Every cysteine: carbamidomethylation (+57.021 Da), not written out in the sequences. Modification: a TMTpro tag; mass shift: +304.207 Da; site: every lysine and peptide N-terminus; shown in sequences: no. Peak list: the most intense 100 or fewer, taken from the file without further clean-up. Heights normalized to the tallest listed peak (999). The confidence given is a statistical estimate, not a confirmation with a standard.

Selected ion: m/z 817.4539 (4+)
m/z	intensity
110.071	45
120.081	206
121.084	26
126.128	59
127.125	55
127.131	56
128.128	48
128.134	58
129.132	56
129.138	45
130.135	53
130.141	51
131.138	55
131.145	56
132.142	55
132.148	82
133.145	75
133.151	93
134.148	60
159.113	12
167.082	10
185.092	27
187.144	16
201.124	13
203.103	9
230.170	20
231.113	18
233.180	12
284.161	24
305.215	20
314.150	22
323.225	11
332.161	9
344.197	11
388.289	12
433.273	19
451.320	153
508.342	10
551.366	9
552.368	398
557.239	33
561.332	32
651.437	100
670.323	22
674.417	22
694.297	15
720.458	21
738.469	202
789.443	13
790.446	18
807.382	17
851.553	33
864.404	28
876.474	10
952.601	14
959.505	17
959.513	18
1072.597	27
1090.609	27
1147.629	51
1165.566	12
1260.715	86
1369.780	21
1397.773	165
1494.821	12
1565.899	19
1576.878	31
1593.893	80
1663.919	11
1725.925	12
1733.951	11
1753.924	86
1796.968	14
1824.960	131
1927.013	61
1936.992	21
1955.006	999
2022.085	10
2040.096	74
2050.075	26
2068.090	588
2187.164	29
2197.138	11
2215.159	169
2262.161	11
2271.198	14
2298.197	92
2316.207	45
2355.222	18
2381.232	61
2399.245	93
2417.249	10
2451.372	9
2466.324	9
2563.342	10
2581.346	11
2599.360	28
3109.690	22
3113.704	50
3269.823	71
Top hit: QQLDSTIGIHPVCAEIFTTLSVTK (secure)
Chemical formula: C133[13C]14H242N32[15N]4O44S
Theoretical neutral mass: 3265.7877 Da
Matched intensity: 57%
Cleavages seen: 19 of 23
Taxon: Rattus norvegicus
Order taken from the database: T6-I7, E15-T18
Fragment assignments:
110.071: immonium H
120.081: immonium F
121.084: immonium F M+1
126.128: tag reporter
127.125: tag reporter
127.131: tag reporter
128.128: tag reporter
128.134: tag reporter
129.132: tag reporter
129.138: tag reporter
130.135: tag reporter
130.141: tag reporter
131.138: tag reporter
131.145: tag reporter
132.142: tag reporter
132.148: tag reporter
133.145: tag reporter
133.151: tag reporter
134.148: tag reporter
185.092: int. TT-H2O
201.124: int. LS
203.103: int. TT
305.215: cleaved tag
433.273: b1
451.320: y1
552.368: y2
557.239: int. PVCAE
561.332: b2
651.437: y3
670.323: int. PVCAEI
674.417: b3
720.458: y4-H2O
738.469: y4
789.443: b4
851.553: y5
876.474: b5
952.601: y6
959.513: b6-H2O
1072.597: b7-H2O
1090.609: b7
1147.629: b8
1260.715: b9
1369.780: a10
1397.773: b10
1494.821: b11
1565.899: a12
1576.878: b12-NH3
1593.893: b12
1725.925: a13
1753.924: b13
1796.968: a14
1824.960: b14
1936.992: b15-NH3
2050.075: b16-NH3
2197.138: b17-NH3
2298.197: b18-NH3
2399.245: b19-NH3
2599.360: b21-NH3

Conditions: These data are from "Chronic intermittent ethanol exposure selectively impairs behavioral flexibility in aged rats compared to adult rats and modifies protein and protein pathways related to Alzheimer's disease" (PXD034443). In terms of species, the sample is from Rattus norvegicus. Cleaved with trypsin. Spectrometer: Q Exactive HF.